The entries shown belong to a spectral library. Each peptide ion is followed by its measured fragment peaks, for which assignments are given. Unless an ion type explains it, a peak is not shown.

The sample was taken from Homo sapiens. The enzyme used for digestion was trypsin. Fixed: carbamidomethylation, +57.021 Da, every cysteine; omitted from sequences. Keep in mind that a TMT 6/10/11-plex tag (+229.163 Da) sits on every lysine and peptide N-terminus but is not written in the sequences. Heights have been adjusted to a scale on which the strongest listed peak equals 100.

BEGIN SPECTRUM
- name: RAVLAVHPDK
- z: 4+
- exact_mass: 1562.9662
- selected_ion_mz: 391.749
#ProductMz;Height;label
110.072;100;imm H
185.092;2;internal PD-CO
213.087;2;internal PD
230.170;18;intact tag
294.681;6;y3^2+
335.233;1;b4^2+
370.754;11;b5^2+
376.276;28;y1
386.272;2;b1
420.287;2;b6^2+
440.285;2;b2-NH3
491.303;38;y2
539.349;2;b3-NH3
588.354;13;y3
652.433;1;b4-NH3
669.461;5;b4
712.503;8;a5
723.470;2;b5-NH3
740.500;21;b5
811.570;14;a6
839.567;9;b6
END SPECTRUM
Match confidence: 99%

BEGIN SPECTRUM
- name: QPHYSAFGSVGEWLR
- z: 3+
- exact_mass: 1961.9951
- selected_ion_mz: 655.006
#ProductMz;Height;label
110.072;31;imm H
120.081;16;imm F
136.076;100;imm Y
159.092;9;imm W
175.119;37;y1
230.170;19;intact tag
358.229;78;b1
412.716;14;b5-H2O^2+
421.721;12;b5^2+
455.283;14;b2
457.250;10;y3-NH3
592.341;53;b3
660.344;18;y5
903.478;25;y8
1050.530;28;y9
1121.581;11;y10
1208.597;17;y11
END SPECTRUM
Match confidence: 99%

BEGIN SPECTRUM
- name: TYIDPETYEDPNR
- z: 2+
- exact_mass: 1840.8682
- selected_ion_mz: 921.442
#ProductMz;Height;label
112.087;3;imm R-NH3
136.075;2;imm Y
158.092;4;y1-NH3
175.119;31;y1
212.103;5;internal PN
230.170;21;intact tag
272.135;4;y2-NH3
303.223;11;a1
331.218;24;b1
368.206;5;y3-H2O
369.190;12;y3-NH3
386.214;100;y3
466.286;4;a2
494.283;17;b2
607.367;10;b3
722.395;43;b4
894.407;3;y7
1120.491;11;y9
END SPECTRUM
Match confidence: 99%

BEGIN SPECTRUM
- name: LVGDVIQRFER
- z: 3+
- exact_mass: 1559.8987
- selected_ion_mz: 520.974
#ProductMz;Height;label
120.081;9;imm F
175.119;40;y1
230.170;42;intact tag
343.255;24;b1
614.370;100;b4
713.439;10;b5
718.365;23;y5-NH3
831.441;8;y6-NH3
1201.642;8;y10-NH3
END SPECTRUM
Match confidence: 99%

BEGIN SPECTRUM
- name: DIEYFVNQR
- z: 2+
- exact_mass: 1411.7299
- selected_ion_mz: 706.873
#ProductMz;Height;label
120.081;54;imm F
136.076;17;imm Y
158.092;13;y1-NH3
175.119;51;y1
230.170;60;intact tag
345.198;65;b1
400.194;21;y3-NH3
587.323;90;b3
722.396;16;a4
750.388;100;b4
826.421;22;y6
897.455;81;b5
955.465;15;y7
1068.552;64;y8
END SPECTRUM
Match confidence: 99%